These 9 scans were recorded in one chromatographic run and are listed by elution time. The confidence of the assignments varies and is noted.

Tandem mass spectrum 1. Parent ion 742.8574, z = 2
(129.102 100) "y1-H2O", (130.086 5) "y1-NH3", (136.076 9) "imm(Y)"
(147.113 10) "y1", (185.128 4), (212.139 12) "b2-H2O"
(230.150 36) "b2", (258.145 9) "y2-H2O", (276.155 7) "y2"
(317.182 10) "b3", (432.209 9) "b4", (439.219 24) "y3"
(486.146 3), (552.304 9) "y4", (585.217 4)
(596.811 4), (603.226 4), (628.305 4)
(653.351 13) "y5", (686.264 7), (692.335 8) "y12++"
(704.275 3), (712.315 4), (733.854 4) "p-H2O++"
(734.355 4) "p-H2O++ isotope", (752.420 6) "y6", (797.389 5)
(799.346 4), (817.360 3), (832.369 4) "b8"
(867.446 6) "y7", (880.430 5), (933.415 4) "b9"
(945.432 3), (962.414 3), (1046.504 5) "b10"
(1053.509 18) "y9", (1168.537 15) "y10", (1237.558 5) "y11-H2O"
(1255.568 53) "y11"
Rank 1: TKSN(deam)GEDVTIYEK, probability 0.99
Elemental formula: C63H101N15O26

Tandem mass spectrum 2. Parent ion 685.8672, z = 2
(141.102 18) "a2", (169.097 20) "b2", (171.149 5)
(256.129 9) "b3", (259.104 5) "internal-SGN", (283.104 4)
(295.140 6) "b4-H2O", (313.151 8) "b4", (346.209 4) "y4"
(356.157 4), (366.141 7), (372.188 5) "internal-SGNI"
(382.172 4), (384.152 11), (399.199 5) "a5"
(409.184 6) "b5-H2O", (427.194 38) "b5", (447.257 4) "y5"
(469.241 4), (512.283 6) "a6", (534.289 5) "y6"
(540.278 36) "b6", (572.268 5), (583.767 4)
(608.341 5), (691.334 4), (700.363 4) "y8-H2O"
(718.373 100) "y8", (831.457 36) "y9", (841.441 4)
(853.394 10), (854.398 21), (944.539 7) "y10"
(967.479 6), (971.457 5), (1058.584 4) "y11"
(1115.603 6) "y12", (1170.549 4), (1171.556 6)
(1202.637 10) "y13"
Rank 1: (+26)-AASGNIIPSSTGAAK, probability 0.90

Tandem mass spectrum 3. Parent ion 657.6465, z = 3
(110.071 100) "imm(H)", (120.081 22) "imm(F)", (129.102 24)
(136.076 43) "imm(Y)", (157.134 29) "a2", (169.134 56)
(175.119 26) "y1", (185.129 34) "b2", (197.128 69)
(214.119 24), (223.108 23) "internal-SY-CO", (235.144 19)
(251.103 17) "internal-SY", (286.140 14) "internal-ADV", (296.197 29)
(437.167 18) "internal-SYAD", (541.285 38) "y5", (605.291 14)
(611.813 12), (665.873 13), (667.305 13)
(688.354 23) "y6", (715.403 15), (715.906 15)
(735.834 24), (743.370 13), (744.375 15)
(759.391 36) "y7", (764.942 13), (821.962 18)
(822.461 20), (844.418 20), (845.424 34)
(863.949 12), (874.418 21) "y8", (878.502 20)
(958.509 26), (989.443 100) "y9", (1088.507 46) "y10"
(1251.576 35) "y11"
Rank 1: LASYADVYVN(deam)DAFGTAHR, probability 0.99
Elemental formula: C88H127N23O29
Protein match: Phosphoglycerate kinase (pgk, A0A2D3L615)
Species: Prevotella intermedia

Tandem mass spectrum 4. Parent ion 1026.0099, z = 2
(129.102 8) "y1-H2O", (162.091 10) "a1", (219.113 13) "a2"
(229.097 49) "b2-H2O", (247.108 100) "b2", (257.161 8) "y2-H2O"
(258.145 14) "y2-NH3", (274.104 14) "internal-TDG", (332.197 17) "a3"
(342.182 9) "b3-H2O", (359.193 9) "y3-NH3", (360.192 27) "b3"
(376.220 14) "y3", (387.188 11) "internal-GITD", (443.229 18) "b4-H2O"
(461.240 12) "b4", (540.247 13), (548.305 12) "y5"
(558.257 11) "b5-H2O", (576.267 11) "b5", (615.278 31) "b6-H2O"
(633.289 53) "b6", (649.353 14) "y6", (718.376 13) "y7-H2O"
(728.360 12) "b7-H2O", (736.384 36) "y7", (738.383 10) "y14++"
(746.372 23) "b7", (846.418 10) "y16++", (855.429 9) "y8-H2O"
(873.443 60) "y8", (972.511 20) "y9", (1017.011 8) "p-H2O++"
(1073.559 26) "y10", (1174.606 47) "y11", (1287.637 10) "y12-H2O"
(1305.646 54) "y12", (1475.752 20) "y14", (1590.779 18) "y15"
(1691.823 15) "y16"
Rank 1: (ac)-FGITDGLMTTVHSTTATQK, probability 0.80

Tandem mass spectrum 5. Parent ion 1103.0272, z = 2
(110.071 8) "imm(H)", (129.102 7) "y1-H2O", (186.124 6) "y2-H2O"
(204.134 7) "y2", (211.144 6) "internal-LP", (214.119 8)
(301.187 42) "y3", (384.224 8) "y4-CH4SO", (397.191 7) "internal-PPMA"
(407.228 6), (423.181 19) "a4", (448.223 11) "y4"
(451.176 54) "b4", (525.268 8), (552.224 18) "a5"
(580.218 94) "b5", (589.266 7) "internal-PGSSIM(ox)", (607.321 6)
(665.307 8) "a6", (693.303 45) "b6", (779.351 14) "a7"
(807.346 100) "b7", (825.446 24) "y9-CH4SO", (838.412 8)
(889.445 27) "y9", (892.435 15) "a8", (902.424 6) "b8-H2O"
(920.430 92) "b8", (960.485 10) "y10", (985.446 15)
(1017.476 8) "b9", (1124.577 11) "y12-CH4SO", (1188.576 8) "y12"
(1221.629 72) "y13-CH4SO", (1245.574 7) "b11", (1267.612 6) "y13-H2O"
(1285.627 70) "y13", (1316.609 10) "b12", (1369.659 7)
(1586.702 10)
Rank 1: C(pyrocam)GLHEINLPPMAPGSSIM(ox)PGK, probability 0.70

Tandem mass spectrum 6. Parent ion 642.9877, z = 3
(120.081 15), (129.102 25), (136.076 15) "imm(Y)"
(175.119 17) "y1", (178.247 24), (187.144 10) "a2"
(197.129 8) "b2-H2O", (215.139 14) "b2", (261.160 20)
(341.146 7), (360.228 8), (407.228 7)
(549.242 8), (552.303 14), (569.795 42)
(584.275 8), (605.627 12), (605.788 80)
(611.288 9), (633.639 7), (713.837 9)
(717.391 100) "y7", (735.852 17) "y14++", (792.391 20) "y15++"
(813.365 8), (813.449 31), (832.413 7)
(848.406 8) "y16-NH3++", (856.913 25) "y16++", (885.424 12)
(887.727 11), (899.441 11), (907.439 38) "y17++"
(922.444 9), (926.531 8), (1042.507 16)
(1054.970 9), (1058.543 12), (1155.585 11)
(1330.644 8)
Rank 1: ITELGIYPAVDPLGSTSR, carrying a calcium ion in place of two protons (+37.947 Da) at an undetermined site, probability 0.40

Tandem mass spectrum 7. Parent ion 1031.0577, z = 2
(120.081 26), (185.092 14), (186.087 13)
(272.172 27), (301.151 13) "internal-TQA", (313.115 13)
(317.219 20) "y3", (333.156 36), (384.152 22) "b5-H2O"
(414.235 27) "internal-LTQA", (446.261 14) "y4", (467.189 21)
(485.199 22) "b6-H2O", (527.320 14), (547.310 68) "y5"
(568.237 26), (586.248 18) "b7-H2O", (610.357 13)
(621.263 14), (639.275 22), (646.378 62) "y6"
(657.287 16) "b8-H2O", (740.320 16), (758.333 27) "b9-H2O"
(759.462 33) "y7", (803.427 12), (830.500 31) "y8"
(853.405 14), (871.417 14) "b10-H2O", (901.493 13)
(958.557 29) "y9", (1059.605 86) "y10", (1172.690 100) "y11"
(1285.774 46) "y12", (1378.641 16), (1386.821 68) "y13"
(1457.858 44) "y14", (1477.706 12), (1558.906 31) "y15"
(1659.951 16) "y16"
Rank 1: AGDGTTTATILTQAIVTEGLK, probability 0.99
Elemental formula: C88H153N23O33

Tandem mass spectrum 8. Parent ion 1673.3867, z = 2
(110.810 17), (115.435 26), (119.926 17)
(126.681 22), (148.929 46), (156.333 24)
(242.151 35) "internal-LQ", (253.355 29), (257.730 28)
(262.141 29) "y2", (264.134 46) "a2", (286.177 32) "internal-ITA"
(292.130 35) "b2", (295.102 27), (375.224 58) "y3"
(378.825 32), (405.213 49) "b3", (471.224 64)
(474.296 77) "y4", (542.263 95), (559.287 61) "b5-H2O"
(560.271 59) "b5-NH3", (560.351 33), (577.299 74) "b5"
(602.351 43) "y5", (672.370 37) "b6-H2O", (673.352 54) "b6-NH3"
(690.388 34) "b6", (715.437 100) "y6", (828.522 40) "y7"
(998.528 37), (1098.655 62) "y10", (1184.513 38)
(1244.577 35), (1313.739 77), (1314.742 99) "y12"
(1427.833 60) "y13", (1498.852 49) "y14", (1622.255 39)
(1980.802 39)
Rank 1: QYITAIMNGEVNGVQNLALSQ(deam)GNVILQVLDK via the M+2 peak, probability 0.80

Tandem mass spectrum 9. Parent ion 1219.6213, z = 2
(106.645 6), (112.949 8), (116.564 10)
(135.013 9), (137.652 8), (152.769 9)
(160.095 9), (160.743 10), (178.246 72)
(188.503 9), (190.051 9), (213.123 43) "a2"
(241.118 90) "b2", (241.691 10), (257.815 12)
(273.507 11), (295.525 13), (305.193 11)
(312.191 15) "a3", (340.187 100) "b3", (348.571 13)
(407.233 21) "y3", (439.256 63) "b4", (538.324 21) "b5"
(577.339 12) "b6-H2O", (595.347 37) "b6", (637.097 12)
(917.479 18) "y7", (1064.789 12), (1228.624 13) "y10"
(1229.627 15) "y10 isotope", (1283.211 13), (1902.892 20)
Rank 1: (+26)-DVVVVGINDLC(cam)PVDYLAYM(ox)LK, probability 0.40

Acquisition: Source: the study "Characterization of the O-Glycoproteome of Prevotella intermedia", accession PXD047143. organism=Prevotella intermedia ATCC 25611 = DSM 20706. Proteins were subjected to digestion with trypsin. For these measurements the instrument was Orbitrap Fusion Lumos.